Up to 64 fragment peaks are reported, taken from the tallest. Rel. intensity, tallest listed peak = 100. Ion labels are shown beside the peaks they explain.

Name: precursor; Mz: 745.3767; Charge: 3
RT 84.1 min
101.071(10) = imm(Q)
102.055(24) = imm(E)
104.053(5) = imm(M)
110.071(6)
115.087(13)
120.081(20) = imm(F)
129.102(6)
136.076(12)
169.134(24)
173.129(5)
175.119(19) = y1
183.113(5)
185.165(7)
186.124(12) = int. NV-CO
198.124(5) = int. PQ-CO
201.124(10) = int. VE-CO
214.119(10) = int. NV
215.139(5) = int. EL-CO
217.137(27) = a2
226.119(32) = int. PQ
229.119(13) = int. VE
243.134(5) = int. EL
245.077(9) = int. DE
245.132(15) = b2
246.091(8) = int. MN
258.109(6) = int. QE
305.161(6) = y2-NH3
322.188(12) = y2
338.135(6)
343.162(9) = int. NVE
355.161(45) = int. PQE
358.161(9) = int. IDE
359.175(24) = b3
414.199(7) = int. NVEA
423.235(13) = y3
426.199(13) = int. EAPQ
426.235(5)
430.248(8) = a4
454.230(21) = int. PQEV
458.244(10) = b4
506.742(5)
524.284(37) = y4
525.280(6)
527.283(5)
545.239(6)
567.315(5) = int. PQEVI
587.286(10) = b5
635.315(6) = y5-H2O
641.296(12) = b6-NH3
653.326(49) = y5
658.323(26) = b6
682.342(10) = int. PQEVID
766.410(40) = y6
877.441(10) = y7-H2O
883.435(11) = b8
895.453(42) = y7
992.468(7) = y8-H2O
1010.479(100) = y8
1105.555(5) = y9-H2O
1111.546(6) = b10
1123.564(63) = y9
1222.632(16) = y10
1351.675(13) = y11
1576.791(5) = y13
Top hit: LMNVEAPQEVIDELETTFR
Certainty: 99%
Molecular formula: C97H156N24O34S | Calculated monoisotopic mass: 2233.0936 Da | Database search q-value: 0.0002 | Measured neutral mass: 2233.108 Da | Peptide ends: one end was not made by the enzyme | Order not shown by the fragments: L1-M2, P7-Q8

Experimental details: Cleavage enzyme: trypsin. Fragmentation was done with HCD.